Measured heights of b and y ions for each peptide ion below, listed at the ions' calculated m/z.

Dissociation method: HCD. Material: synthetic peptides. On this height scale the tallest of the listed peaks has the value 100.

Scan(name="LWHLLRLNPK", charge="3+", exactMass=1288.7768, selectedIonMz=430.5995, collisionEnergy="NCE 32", mz=[495.814,853.562,740.478,244.166,588.854,427.285,437.230,147.113,300.171,627.394,370.742,523.817,410.253,358.208,990.621,471.293,819.499,550.314,466.795,314.200,1046.626,663.398,932.583], height=[100,31,27,27,26,15,10,7,6,4,3,3,3,2,2,2,1,1,1,1,1,1,1], assignment=["y8^2+","y7","y6","y2","y9^2+","y7^2+","b3","y1","b2","y5","y6^2+","b8^2+","b6^2+","y3","y8","y4","b6","b4","b7^2+","y5^2+","b8","b5","b7"])

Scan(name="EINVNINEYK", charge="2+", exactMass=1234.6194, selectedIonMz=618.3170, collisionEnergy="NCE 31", mz=[780.389,993.500,147.113,553.262,879.457,310.176,666.346,357.177,243.134,439.219,440.232], height=[100,87,56,39,33,33,28,19,16,11,7], assignment=["y6","y8","y1","y4","y7","y2","y5","b3","b2","y3","y7^2+"])

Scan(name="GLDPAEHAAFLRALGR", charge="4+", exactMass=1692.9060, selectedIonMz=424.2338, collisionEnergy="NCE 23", mz=[470.265,508.607,171.113,556.328,620.849,437.914,286.140,656.368,487.798,452.280,371.221,414.235,416.761,416.262,546.302,175.119,345.224,343.227,383.193,396.188,286.685], height=[100,91,13,9,7,6,6,5,5,2,1,1,1,1,1,1,1,1,1,1,1], assignment=["y13^3+","y14^3+","b2","y10^2+","y11^2+","y12^3+","b3","y12^2+","y9^2+","y8^2+","y10^3+","y11^3+","y7^2+","y4","y15^3+","y1","y3","y6^2+","b4","b8^2+","y5^2+"])

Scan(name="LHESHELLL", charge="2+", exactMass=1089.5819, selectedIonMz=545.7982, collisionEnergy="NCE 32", mz=[367.167,423.709,733.326,846.410,251.150,245.186,302.646,604.284,480.251,380.193,467.225,489.256,132.102,959.495,840.446,977.505,624.372,358.270], height=[100,54,41,24,18,13,11,10,8,5,5,5,4,4,2,2,1,1], assignment=["b6^2+","b7^2+","b6","b7","b2","y2","b5^2+","b5","b8^2+","b3","b4","y8^2+","y1","b8","y7","y8","y5","y3"])

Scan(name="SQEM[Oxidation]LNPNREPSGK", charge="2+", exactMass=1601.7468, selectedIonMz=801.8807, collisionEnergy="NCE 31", mz=[884.458,388.219,998.501,1215.542,216.098,492.176,694.335,629.814,1111.585,345.140,605.260,1086.500,204.134], height=[100,50,34,30,26,18,17,15,14,8,7,6,5], assignment=["y8","y4","y9","b10","b2","b4","y12^2+","y11^2+","y10","b3","b5","b9","y2"])

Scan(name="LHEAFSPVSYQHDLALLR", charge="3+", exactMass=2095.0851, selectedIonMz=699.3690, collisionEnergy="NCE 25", mz=[251.150,923.478,858.957,380.193,706.388,749.904,823.438,837.494,451.230,608.328,419.251,700.435,685.330,585.408,598.298,175.119,965.553,1215.648,564.812,756.349,698.836,881.452,472.324,401.287,1411.769,1128.616,288.203,968.484,848.410,391.695,904.952,483.280,484.745,812.891,1259.605,1131.547,630.306,657.862,441.229,992.008,1314.716,961.494,1498.801,566.277,782.383], height=[100,83,33,31,27,25,19,14,12,10,10,9,8,7,7,6,5,4,4,4,4,3,3,3,3,3,2,2,2,2,2,2,2,2,2,1,1,1,1,1,1,1,1,1,1], assignment=["b2","y16^2+","y15^2+","b3","y12^2+","y13^2+","y14^2+","y7","b4","y10^2+","y7^2+","y6","b6","y5","b5","y1","y8","y10","y9^2+","b13^2+","b12^2+","b8","y4","y3","y12","y9","y2","b9","b15^2+","b7^2+","b16^2+","y8^2+","b9^2+","b14^2+","b11","b10","b11^2+","y11^2+","b8^2+","y17^2+","y11","b17^2+","y13","b10^2+","b7"])

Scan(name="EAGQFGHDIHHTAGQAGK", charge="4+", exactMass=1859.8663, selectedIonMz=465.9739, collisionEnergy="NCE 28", mz=[492.576,554.269,443.553,385.201,632.336,738.361,664.826,531.289,424.546,567.786,510.273,460.251,577.948,636.316,769.395,275.171,204.134,453.731,147.113,535.262,340.518,793.858,201.087,906.454,316.672], height=[100,77,42,39,37,28,26,24,22,20,18,15,14,13,11,10,10,9,8,5,3,2,2,1,1], assignment=["y14^3+","y16^3+","y13^3+","y8^2+","y7","y14^2+","y13^2+","y6","y12^3+","y11^2+","y10^2+","y5","y17^3+","y12^2+","y8","y3","y2","y9^2+","y1","y15^3+","y10^3+","b15^2+","b2","y9","y7^2+"])

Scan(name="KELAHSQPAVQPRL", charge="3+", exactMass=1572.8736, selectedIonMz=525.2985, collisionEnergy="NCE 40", mz=[780.473,612.383,683.420,385.256,513.314,995.563,290.166,333.682,390.740,579.325,442.266,908.531,666.357,794.416,397.711,566.815,258.145,288.203,723.397,602.333,481.756,962.505,658.875,132.102,1132.622,371.229], height=[100,32,29,24,21,13,12,12,11,9,8,7,7,7,6,4,3,2,2,2,2,2,2,2,1,1], assignment=["y7","y5","y6","y3","y4","y9","b5^2+","b6^2+","y7^2+","b5","b4","y8","b6","b7","b7^2+","y10^2+","b2","y2","y13^2+","y11^2+","b9^2+","b9","y12^2+","y1","y10","b3"])

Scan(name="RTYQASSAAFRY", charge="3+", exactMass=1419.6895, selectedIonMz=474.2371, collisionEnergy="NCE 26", mz=[556.288,549.278,714.357,620.315,627.325,485.251,801.389,182.081,275.143,421.219,707.347,310.661,794.379,872.426,354.177,865.416,401.198,338.182,357.682,278.648,314.166], height=[100,80,77,76,65,48,38,33,32,28,21,21,15,14,13,9,9,6,4,4,4], assignment=["y4","b4","y6","b5","y5","y3","y7","y1","b4^2+","b3","b6","b5^2+","b7","y8","b6^2+","b8","y7^2+","y2","y6^2+","y4^2+","y5^2+"])